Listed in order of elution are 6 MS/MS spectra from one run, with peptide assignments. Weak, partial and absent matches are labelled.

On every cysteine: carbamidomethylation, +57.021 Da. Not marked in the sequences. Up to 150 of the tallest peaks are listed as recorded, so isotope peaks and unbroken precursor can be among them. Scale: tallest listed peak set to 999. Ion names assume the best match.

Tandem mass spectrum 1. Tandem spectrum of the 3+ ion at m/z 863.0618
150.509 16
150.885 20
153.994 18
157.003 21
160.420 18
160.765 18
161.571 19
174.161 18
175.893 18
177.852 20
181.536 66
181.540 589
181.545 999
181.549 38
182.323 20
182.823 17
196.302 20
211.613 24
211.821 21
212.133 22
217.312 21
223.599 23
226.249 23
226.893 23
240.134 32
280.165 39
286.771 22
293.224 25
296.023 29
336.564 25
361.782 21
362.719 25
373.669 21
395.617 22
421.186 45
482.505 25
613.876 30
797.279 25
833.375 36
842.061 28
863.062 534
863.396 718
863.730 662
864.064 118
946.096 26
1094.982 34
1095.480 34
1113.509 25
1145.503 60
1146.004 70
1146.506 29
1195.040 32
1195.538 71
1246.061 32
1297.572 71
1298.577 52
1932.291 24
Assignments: 421.19 = y4, 1297.57 = y12, 1094.98 = y19(2+), 1145.50 = y20(2+), 1195.04 = y21(2+), 833.38 = y15-H2O(2+), 1113.51 = y20-CH4SO(2+), 280.17 = b3-H2O, 863.06 = p(3+), 863.40 = p(3+) isotope, 863.73 = p(3+) 2nd isotope, 864.06 = p(3+) 3rd isotope, 1095.48 = y19(2+) isotope, 1146.00 = y20(2+) isotope, 1146.51 = y20(2+) 2nd isotope, 1195.54 = y21(2+) isotope, 1298.58 = y12 isotope
Ranking:
* PTVTMM(+15.99)QVEEKPDVTYSDVGGCK | 0.30
* PTVTM(+15.99)MQVEEKPDVTYSDVGGCK | 0.30
* another sequence or form | 0.40
Measured neutral mass: 2586.164 Da

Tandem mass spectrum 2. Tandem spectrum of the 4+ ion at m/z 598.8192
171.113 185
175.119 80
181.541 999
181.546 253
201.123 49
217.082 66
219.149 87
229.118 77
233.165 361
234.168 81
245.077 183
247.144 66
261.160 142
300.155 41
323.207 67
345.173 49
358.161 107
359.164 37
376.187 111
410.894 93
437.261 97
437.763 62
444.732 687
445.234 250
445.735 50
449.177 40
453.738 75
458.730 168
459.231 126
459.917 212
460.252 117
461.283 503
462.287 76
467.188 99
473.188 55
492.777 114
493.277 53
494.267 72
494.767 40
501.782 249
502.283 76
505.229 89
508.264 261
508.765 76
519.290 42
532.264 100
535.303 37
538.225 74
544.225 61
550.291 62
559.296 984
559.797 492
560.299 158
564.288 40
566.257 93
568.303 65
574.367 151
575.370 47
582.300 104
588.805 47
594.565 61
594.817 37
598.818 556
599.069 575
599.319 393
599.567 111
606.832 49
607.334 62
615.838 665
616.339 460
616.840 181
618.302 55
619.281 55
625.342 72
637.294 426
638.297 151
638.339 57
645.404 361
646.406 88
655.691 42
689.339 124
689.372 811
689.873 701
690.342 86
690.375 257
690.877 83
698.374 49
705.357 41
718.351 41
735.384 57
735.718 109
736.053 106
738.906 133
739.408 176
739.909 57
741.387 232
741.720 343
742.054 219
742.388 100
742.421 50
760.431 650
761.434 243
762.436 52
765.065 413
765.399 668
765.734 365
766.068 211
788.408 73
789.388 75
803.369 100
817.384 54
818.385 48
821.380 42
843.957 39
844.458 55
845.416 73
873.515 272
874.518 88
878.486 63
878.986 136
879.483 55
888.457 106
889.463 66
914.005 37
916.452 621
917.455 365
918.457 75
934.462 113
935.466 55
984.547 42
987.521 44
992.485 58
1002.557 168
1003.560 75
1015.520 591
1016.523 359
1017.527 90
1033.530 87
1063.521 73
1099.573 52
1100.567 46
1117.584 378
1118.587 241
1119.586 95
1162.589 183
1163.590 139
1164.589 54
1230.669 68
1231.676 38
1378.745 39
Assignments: 175.12 = y1, 461.28 = y4, 574.37 = y5, 645.40 = y6, 323.21 = y6(2+), 760.43 = y7, 873.52 = y8, 437.26 = y8(2+), 1002.56 = y9, 501.78 = y9(2+), 1117.58 = y10, 559.30 = y10(2+), 1230.67 = y11, 615.84 = y11(2+), 410.89 = y11(3+), 689.37 = y12(2+), 459.92 = y12(3+), 738.91 = y13(2+), 878.49 = y16(2+), 914.01 = y17(2+), 698.37 = y19(3+), 741.39 = y20(3+), 765.07 = y21(3+), 171.11 = b2, 300.16 = b3, 566.26 = b5, 637.29 = b6, 803.37 = b8, 916.45 = b9, 458.73 = b9(2+), 1015.52 = b10, 508.26 = b10(2+), 1162.59 = b11, 638.34 = b12(2+), 742.42 = y7-H2O, 984.55 = y9-H2O, 492.78 = y9-H2O(2+), 1099.57 = y10-H2O, 550.29 = y10-H2O(2+), 606.83 = y11-H2O(2+), 619.28 = b6-H2O, 888.46 = a9, 987.52 = a10, 594.57 = p-NH3(4+), 598.82 = p(4+), 201.12 = internal ID-CO, 217.08 = internal DE-CO, 219.15 = internal VF-CO, 229.12 = internal ID, 233.17 = internal FI-CO, 245.08 = internal DE, 247.14 = internal VF, 261.16 = internal FI, 358.16 = internal IDE, 376.19 = internal FID, 467.19 = internal AEEH, 473.19 = internal DEID, 505.23 = internal FIDE, 234.17 = internal FI-CO isotope, 359.16 = internal IDE isotope, 437.76 = y8(2+) isotope, 459.23 = b9(2+) isotope, 460.25 = y12(3+) isotope, 462.29 = y4 isotope, 493.28 = y9-H2O(2+) isotope, 502.28 = y9(2+) isotope, 508.77 = b10(2+) isotope, 559.80 = y10(2+) isotope, 560.30 = y10(2+) 2nd isotope, 575.37 = y5 isotope, 594.82 = p-NH3(4+) isotope, 599.07 = p(4+) isotope, 599.32 = p(4+) 2nd isotope, 599.57 = p(4+) 3rd isotope, 607.33 = y11-H2O(2+) isotope, 616.34 = y11(2+) isotope, 616.84 = y11(2+) 2nd isotope, 638.30 = b6 isotope, 646.41 = y6 isotope, 689.87 = y12(2+) isotope, 690.38 = y12(2+) 2nd isotope, 690.88 = y12(2+) 3rd isotope, 739.41 = y13(2+) isotope, 739.91 = y13(2+) 2nd isotope, 741.72 = y20(3+) isotope, 742.05 = y20(3+) 2nd isotope, 742.39 = y20(3+) 3rd isotope, 761.43 = y7 isotope, 762.44 = y7 2nd isotope, 765.40 = y21(3+) isotope, 765.73 = y21(3+) 2nd isotope, 766.07 = y21(3+) 3rd isotope, 874.52 = y8 isotope, 889.46 = a9 isotope, 917.46 = b9 isotope, 918.46 = b9 2nd isotope, 1003.56 = y9 isotope, 1016.52 = b10 isotope, 1017.53 = b10 2nd isotope, 1100.57 = y10-H2O isotope, 1118.59 = y10 isotope, 1119.59 = y10 2nd isotope, 1163.59 = b11 isotope, 1164.59 = b11 2nd isotope, 1231.68 = y11 isotope
Ranking:
* VAEEHAPS(-18.01)IVFIDEIDAIGTKR | 0.75
* another sequence or form | 0.25
Measured neutral mass: 2391.248 Da

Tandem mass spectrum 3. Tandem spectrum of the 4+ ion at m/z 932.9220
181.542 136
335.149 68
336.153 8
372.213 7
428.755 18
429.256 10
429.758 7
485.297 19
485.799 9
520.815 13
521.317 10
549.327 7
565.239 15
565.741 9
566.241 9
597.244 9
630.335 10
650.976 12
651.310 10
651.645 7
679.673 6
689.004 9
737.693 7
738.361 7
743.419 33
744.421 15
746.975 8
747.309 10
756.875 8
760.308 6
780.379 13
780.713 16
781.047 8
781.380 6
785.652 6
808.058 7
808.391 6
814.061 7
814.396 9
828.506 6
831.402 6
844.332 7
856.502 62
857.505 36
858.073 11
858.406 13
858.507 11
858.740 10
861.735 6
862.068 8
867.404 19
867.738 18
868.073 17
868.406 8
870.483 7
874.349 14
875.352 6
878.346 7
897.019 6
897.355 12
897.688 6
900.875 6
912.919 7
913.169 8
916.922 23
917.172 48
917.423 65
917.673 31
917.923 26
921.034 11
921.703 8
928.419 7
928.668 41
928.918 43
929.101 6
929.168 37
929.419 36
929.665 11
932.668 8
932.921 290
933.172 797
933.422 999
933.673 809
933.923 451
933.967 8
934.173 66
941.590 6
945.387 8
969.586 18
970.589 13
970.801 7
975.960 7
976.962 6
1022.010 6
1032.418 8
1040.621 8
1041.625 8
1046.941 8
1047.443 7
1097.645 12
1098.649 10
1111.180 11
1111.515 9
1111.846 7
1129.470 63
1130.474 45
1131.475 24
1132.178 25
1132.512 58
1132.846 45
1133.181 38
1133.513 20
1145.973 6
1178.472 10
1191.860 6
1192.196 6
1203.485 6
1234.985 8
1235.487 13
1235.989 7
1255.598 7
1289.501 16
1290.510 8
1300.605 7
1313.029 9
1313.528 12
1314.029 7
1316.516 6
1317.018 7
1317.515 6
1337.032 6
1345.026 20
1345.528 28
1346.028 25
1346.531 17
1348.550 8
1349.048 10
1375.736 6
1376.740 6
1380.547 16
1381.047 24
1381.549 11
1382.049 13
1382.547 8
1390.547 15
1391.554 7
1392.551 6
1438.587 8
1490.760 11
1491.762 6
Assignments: no ion series assigned
Ranking: unidentified
Measured neutral mass: 3727.659 Da

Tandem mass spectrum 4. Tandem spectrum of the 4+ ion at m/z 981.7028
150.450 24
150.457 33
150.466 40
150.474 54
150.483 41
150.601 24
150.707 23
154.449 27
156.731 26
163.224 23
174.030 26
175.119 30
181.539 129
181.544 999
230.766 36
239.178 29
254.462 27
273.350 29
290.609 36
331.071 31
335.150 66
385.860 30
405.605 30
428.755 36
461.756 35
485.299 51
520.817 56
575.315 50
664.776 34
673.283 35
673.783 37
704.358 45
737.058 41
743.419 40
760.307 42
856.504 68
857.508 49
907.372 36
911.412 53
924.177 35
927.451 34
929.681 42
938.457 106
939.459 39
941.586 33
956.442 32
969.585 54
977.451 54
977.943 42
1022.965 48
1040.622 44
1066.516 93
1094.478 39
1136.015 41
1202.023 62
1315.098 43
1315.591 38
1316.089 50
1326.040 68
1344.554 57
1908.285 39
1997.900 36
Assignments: 175.12 = y1, 575.32 = y5, 704.36 = y6, 938.46 = y8, 1066.52 = y9, 1094.48 = b19(2+), 1315.10 = b23(2+), 977.45 = p-NH3(4+), 939.46 = y8 isotope, 1315.59 = b23(2+) isotope, 1316.09 = b23(2+) 2nd isotope
Ranking:
* EMVVGWYHSHPGFGCWLSGVDINTQQSFEALSER | 0.60
* another sequence or form | 0.40
Measured neutral mass: 3922.782 Da

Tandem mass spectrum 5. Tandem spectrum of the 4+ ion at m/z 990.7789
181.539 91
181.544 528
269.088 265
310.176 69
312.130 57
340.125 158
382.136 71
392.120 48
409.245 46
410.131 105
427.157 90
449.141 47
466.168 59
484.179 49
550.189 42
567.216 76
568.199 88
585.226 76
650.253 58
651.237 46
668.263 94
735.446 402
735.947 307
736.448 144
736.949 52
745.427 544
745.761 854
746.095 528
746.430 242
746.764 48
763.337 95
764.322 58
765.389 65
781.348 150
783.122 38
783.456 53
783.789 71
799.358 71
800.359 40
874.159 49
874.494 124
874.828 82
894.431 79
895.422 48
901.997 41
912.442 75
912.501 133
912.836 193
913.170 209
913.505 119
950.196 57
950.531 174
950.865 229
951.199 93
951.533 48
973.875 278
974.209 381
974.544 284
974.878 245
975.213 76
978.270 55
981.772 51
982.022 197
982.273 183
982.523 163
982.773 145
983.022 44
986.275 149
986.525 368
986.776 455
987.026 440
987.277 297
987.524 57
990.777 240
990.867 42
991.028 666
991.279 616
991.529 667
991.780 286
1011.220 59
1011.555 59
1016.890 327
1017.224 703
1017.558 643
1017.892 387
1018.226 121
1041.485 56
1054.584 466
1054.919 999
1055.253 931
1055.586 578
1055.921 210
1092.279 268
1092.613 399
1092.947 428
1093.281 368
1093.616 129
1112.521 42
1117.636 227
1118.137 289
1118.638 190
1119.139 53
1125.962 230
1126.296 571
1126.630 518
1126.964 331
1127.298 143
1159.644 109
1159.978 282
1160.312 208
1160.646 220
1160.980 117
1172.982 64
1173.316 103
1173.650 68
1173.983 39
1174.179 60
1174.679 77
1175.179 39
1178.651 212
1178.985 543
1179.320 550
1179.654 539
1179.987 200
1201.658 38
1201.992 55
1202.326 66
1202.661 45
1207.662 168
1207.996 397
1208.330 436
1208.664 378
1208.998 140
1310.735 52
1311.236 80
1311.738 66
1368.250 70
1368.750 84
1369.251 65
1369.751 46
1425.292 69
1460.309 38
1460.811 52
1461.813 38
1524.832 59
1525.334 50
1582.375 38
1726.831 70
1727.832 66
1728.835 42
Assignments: 310.18 = y2, 409.25 = y3, 735.45 = y12(2+), 1117.64 = y19(2+), 745.43 = y19(3+), 1174.18 = y20(2+), 783.12 = y20(3+), 1310.74 = y22(2+), 874.16 = y22(3+), 1368.25 = y23(2+), 912.50 = y23(3+), 950.20 = y24(3+), 1460.31 = y25(2+), 973.88 = y25(3+), 1524.83 = y26(2+), 1016.89 = y26(3+), 1054.58 = y27(3+), 1092.28 = y28(3+), 1125.96 = y29(3+), 1159.64 = y30(3+), 1178.65 = y31(3+), 1207.66 = y32(3+), 269.09 = b3, 340.13 = b4, 427.16 = b5, 484.18 = b6, 585.23 = b7, 799.36 = b9, 912.44 = b10, 1041.49 = b11, 1112.52 = b12, 1726.83 = b17, 410.13 = b5-NH3, 466.17 = b6-H2O, 567.22 = b7-H2O, 568.20 = b7-NH3, 668.26 = b8-H2O, 781.35 = b9-H2O, 894.43 = b10-H2O, 895.42 = b10-NH3, 312.13 = a4, 986.28 = p-H2O(4+), 986.53 = p-NH3(4+), 990.78 = p(4+), 735.95 = y12(2+) isotope, 736.45 = y12(2+) 2nd isotope, 736.95 = y12(2+) 3rd isotope, 745.76 = y19(3+) isotope, 746.10 = y19(3+) 2nd isotope, 746.43 = y19(3+) 3rd isotope, 783.46 = y20(3+) isotope, 783.79 = y20(3+) 2nd isotope, 800.36 = b9 isotope, 874.49 = y22(3+) isotope, 874.83 = y22(3+) 2nd isotope, 912.84 = y23(3+) isotope, 913.17 = y23(3+) 2nd isotope, 913.51 = y23(3+) 3rd isotope, 950.53 = y24(3+) isotope, 950.87 = y24(3+) 2nd isotope, 951.20 = y24(3+) 3rd isotope, 974.21 = y25(3+) isotope, 974.54 = y25(3+) 2nd isotope, 974.88 = y25(3+) 3rd isotope, 986.78 = p-NH3(4+) isotope, 987.03 = p-NH3(4+) 2nd isotope, 987.28 = p-NH3(4+) 3rd isotope, 991.03 = p(4+) isotope, 991.28 = p(4+) 2nd isotope, 991.53 = p(4+) 3rd isotope, 1017.22 = y26(3+) isotope, 1017.56 = y26(3+) 2nd isotope, 1017.89 = y26(3+) 3rd isotope, 1054.92 = y27(3+) isotope, 1055.25 = y27(3+) 2nd isotope, 1055.59 = y27(3+) 3rd isotope, 1092.61 = y28(3+) isotope, 1092.95 = y28(3+) 2nd isotope, 1093.28 = y28(3+) 3rd isotope, 1118.14 = y19(2+) isotope, 1118.64 = y19(2+) 2nd isotope, 1119.14 = y19(2+) 3rd isotope, 1126.30 = y29(3+) isotope, 1126.63 = y29(3+) 2nd isotope, 1126.96 = y29(3+) 3rd isotope, 1159.98 = y30(3+) isotope, 1160.31 = y30(3+) 2nd isotope, 1160.65 = y30(3+) 3rd isotope, 1174.68 = y20(2+) isotope, 1175.18 = y20(2+) 2nd isotope, 1178.99 = y31(3+) isotope, 1179.32 = y31(3+) 2nd isotope, 1179.65 = y31(3+) 3rd isotope, 1208.00 = y32(3+) isotope, 1208.33 = y32(3+) 2nd isotope, 1208.66 = y32(3+) 3rd isotope, 1311.24 = y22(2+) isotope, 1311.74 = y22(2+) 2nd isotope, 1368.75 = y23(2+) isotope, 1369.25 = y23(2+) 2nd isotope, 1369.75 = y23(2+) 3rd isotope, 1460.81 = y25(2+) isotope, 1525.33 = y26(2+) isotope, 1727.83 = b17 isotope, 1728.84 = b17 2nd isotope
Ranking:
* D(-18.01)GNASGTTLLEALDCILPPTRPTDKPLRLPLQDVYK | 0.85
* another sequence or form | 0.15
Formula: C175H287N47O55S; Intensity explained: 85%; Measured neutral mass: 3959.086 Da

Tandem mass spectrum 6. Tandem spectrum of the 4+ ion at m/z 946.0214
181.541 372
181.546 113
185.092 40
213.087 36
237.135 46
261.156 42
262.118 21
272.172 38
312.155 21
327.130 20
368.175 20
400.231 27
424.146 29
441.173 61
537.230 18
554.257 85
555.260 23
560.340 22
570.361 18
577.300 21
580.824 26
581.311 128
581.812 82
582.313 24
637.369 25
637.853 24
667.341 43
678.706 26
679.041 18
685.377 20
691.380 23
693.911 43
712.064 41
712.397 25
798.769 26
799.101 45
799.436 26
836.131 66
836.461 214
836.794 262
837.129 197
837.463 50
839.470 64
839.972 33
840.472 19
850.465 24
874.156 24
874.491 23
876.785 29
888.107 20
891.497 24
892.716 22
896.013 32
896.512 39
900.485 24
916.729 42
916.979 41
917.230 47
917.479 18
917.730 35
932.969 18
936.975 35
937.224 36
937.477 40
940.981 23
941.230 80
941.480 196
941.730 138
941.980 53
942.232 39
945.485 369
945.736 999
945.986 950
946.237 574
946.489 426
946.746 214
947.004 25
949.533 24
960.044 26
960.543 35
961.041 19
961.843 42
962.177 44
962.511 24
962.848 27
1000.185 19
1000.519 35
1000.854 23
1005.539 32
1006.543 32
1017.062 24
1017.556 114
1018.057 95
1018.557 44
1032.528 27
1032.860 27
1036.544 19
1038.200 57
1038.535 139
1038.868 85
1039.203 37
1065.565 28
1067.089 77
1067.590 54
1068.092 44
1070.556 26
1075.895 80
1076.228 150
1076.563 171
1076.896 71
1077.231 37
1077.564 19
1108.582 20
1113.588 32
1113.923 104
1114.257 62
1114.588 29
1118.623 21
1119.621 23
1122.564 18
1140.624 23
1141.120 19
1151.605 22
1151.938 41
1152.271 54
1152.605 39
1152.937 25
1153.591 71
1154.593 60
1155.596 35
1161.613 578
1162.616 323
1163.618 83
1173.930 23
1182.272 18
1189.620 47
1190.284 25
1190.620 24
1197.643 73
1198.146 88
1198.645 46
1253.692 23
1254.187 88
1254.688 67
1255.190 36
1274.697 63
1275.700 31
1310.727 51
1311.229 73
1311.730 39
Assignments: 850.47 = y7, 949.53 = y8, 1161.61 = y10, 581.31 = y10(2+), 1274.70 = y11, 637.85 = y11(2+), 570.36 = b6, 580.82 = b11(2+), 637.37 = b12(2+), 693.91 = b13(2+), 839.47 = b15(2+), 896.01 = b16(2+), 960.04 = b17(2+), 1017.56 = b18(2+), 678.71 = b18(3+), 1067.09 = b19(2+), 1140.62 = b20(2+), 1197.64 = b21(2+), 1254.19 = b22(2+), 836.46 = b22(3+), 1310.73 = b23(2+), 874.16 = b23(3+), 1189.62 = y20-NH3(2+), 312.16 = internal PDV, 581.81 = y10(2+) isotope, 582.31 = y10(2+) 2nd isotope, 679.04 = b18(3+) isotope, 836.79 = b22(3+) isotope, 837.13 = b22(3+) 2nd isotope, 837.46 = b22(3+) 3rd isotope, 839.97 = b15(2+) isotope, 840.47 = b15(2+) 2nd isotope, 874.49 = b23(3+) isotope, 896.51 = b16(2+) isotope, 960.54 = b17(2+) isotope, 961.04 = b17(2+) 2nd isotope, 1018.06 = b18(2+) isotope, 1018.56 = b18(2+) 2nd isotope, 1067.59 = b19(2+) isotope, 1068.09 = b19(2+) 2nd isotope, 1141.12 = b20(2+) isotope, 1162.62 = y10 isotope, 1163.62 = y10 2nd isotope, 1198.15 = b21(2+) isotope, 1198.65 = b21(2+) 2nd isotope, 1254.69 = b22(2+) isotope, 1255.19 = b22(2+) 2nd isotope, 1275.70 = y11 isotope, 1311.23 = b23(2+) isotope, 1311.73 = b23(2+) 2nd isotope
Ranking:
* VATGKLPIN(+0.98)HQIIYQLQDVFNLLPDVSLQEFVK | 0.45
* VATGKLPINHQ(+0.98)IIYQLQDVFNLLPDVSLQEFVK | 0.40
* another sequence or form | 0.15
Measured neutral mass: 3780.056 Da

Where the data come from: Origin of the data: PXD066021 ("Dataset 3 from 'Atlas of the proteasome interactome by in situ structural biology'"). The sample material stems from Homo sapiens. The sample: strain: HCT116; material: cells; genotype: RPN11 biotin-TEV tagged knock-in; treatment: in situ SDA UV crosslinking. For digestion, trypsin was used. MS used: Orbitrap Eclipse.